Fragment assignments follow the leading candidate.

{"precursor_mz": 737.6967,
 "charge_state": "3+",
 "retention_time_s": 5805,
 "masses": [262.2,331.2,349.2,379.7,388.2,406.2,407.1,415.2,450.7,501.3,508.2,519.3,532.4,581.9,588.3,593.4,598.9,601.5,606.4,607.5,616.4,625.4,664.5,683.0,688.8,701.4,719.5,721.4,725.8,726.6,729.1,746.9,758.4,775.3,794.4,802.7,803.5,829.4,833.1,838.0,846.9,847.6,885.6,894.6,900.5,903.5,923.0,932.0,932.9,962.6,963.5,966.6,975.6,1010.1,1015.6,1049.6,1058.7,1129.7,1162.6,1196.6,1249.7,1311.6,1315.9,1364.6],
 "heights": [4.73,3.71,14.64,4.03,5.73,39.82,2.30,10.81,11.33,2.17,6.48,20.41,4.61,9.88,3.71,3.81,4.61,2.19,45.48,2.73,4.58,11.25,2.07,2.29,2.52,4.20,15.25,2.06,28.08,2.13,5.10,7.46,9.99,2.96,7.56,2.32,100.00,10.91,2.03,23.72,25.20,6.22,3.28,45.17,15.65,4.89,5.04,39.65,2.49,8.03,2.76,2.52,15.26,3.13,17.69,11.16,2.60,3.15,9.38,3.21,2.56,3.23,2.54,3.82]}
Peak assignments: y2 262.2 | y3 349.2 | y4 406.2 | y5 519.3 | y6 606.4 | y7 719.5 | y8 847.6 | y9 962.6 | y10 1049.6 | y11 1196.6 | y11^2 598.9 | y12 1311.6 | b4 532.4 | b6 758.4 | b7 829.4 | b8 900.5 | b8^2 450.7 | b9 1015.6 | b10 1162.6 | b10^2 581.9 | b11 1249.7 | b11^2 625.4 | b12 1364.6 | b13^2 746.9 | b14^2 803.5 | b15^2 846.9 | b16^2 903.5 | b17^2 932.0 | b18^2 975.6 | y4-H2O 388.2 | y5-H2O 501.3 | y6-H2O 588.3 | y7-H2O 701.4 | b11-H2O^2 616.4 | b14-H2O^2 794.4 | b15-H2O^2 838.0 | b16-H2O^2 894.6 | b17-H2O^2 923.0 | b18-H2O^2 966.6 | b19-H2O^2 1010.1 | b7^2 or y8-H2O^2 415.2 | y4+i 407.1 | y6+i 607.5 | y9+i 963.5
Rank 1: (+229.16)-TSGGPEAADFSDQLSLGSSR
Reliability: 0.99
Other candidates: n/a
Molecular formula: C89[13C]4H148N25[15N]O36 | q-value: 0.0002 | Measured neutral mass: 2210.068 Da

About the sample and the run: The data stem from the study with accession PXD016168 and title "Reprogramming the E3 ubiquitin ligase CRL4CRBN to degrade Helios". The sample is from Homo sapiens. Experimental condition: run type: fraction series; strain: Jurkat; material: cells; health: T-cell acute lymphoblastic leukemia cell line; time: 4 hours; tmt channels: vehicle (DMSO) x3, ALV1 1 µM, ALV2 1 µM; fraction: 15. Enzymatic digestion was performed using trypsin. These are CID spectra acquired on Orbitrap Fusion Lumos. Fragment tolerance: 0.5 m/z.